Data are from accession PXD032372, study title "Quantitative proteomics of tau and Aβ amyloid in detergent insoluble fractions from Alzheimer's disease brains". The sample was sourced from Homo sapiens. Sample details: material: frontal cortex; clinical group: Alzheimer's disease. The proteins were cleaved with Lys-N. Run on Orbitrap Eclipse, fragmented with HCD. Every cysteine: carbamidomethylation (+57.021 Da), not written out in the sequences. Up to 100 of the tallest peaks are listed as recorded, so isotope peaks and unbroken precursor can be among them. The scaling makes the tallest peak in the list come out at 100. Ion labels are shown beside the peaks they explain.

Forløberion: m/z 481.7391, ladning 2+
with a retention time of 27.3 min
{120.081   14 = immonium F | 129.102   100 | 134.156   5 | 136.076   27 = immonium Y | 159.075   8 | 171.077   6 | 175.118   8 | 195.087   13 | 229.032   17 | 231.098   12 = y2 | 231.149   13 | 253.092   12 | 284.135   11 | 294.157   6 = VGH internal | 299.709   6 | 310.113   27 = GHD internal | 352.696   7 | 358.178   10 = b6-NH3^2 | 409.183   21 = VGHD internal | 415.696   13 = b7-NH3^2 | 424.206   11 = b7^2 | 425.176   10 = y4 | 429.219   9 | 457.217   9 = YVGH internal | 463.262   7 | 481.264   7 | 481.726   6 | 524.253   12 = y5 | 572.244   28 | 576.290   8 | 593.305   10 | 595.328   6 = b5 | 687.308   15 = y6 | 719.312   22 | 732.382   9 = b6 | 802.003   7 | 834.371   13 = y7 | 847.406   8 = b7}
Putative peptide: KFYVGHDP
Certainty: 99%
Next best: none in contention
Elemental formula: C46H63N11O12
Calculated mass: 961.4658 Da
Matched intensity: 42%
Bonds covered: 7 of 7
Measured neutral mass: 961.464 Da